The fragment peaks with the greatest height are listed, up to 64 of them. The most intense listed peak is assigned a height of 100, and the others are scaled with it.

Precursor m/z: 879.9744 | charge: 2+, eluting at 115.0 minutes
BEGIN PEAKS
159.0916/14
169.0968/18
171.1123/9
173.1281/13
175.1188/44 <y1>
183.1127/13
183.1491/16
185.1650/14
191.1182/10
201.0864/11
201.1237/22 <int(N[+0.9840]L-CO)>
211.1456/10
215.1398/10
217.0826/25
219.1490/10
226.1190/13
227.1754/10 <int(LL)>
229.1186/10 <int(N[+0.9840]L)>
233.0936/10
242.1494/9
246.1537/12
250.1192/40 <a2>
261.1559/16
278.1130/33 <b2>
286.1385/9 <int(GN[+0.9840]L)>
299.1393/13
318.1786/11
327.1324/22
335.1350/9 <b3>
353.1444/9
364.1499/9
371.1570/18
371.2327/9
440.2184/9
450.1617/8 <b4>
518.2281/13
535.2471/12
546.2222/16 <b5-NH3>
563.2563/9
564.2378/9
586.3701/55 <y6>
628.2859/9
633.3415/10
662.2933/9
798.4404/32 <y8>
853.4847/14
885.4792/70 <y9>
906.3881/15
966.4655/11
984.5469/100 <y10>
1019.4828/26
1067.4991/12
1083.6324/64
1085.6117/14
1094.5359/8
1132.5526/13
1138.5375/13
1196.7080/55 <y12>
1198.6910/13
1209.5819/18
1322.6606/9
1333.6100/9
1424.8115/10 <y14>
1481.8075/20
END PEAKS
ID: NYGN[+0.9840]LLVVSPDVGGVVR (99%)
Modifications: deamidation on N4
Formula: C78H127N21O25
Calculated monoisotopic mass: 1757.9312 Da
Precursor mass error: +1.7 ppm
Backbone bonds with an ion: 9 of 16
Organism: Cupriavidus metallidurans
Precursor neutral mass: 1757.934 Da
Residues whose order the peaks leave open: N1-Y2, L6-V7, P10-D11, V12-V16

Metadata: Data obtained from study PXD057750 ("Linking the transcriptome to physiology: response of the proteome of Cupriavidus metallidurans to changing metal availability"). The biological source of the sample is Cupriavidus metallidurans CH34. Experimental condition: medium: Tris-buffered mineral salt medium with sodium gluconate. For digestion, trypsin was used. Tandem mass spectra were obtained on Orbitrap Exploris 480 by means of HCD fragmentation.